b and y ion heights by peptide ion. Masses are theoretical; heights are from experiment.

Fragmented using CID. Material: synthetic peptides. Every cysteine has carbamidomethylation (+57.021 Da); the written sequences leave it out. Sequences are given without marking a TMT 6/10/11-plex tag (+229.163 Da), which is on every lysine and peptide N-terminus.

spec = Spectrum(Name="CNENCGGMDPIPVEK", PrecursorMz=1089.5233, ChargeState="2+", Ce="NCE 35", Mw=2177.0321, peaks=[(376.276,100,"y1"),(390.201,10,"b1"),(504.244,20,"b2"),(505.318,100,"y2"),(604.387,10,"y3"),(633.286,50,"b3"),(701.440,699,"y4"),(747.329,50,"b4"),(814.524,20,"y5"),(894.927,10,"y14^2+"),(907.360,40,"b5"),(911.576,939,"y6"),(964.381,30,"b6"),(1021.403,50,"b7"),(1026.603,90,"y7"),(1152.443,80,"b8"),(1214.665,20,"y9"),(1267.470,999,"b9"),(1271.687,40,"y10"),(1364.523,20,"b10"),(1431.717,20,"y11"),(1477.607,250,"b11"),(1545.760,30,"y12"),(1673.728,20,"b13"),(1674.803,30,"y13"),(1788.846,10,"y14"),(1802.771,40,"b14")])

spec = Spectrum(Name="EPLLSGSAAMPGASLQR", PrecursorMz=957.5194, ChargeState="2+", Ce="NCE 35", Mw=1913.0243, peaks=[(359.213,410,"b1"),(416.262,20,"y3"),(456.266,80,"b2"),(503.294,40,"y4"),(569.350,260,"b3"),(574.331,20,"y5"),(616.806,10,"y13^2+"),(631.352,50,"y6"),(682.434,290,"b4"),(728.405,759,"y7"),(729.890,200,"y15^2+"),(769.466,180,"b5"),(778.417,70,"y16^2+"),(826.487,100,"b6"),(859.445,220,"y8"),(913.519,150,"b7"),(930.483,270,"y9"),(984.556,160,"b8"),(1001.520,180,"y10"),(1055.593,390,"b9"),(1088.552,140,"y11"),(1145.573,390,"y12"),(1186.634,480,"b10"),(1232.605,669,"y13"),(1340.708,20,"b12"),(1345.689,240,"y14"),(1411.745,30,"b13"),(1458.773,40,"y15"),(1498.777,20,"b14"),(1555.826,999,"y16"),(1611.861,10,"b15"),(1739.920,50,"b16")])

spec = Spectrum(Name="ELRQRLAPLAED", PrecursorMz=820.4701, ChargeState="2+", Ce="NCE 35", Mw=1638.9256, peaks=[(359.213,50,"b1"),(472.297,20,"b2"),(513.325,40,"b6^2+"),(544.261,70,"y5"),(548.843,110,"b7^2+"),(584.825,20,"y10^2+"),(597.369,20,"b8^2+"),(615.298,20,"y6"),(628.398,50,"b3"),(641.367,420,"y11^2+"),(653.911,100,"b9^2+"),(689.430,180,"b10^2+"),(728.383,20,"y7"),(753.951,999,"b11^2+"),(756.457,70,"b4"),(884.484,20,"y8"),(912.558,30,"b5"),(1012.542,40,"y9"),(1025.642,20,"b6"),(1096.679,40,"b7"),(1281.727,40,"y11")])

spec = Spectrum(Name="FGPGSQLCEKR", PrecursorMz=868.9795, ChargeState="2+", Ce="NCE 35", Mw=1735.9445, peaks=[(377.239,439,"b1"),(434.260,341,"b2"),(531.313,97,"b3"),(532.377,999,"y2"),(575.316,49,"y7^2+"),(588.334,146,"b4"),(652.353,317,"y9^2+"),(661.419,97,"y3"),(675.366,146,"b5"),(680.864,609,"y10^2+"),(781.924,512,"b10^2+"),(803.425,341,"b6"),(821.450,244,"y4"),(916.509,171,"b7"),(934.534,195,"y5"),(1062.593,97,"y6"),(1076.540,171,"b8"),(1149.625,219,"y7"),(1205.582,755,"b9"),(1206.646,487,"y8"),(1303.699,487,"y9"),(1360.720,658,"y10"),(1562.840,390,"b10")])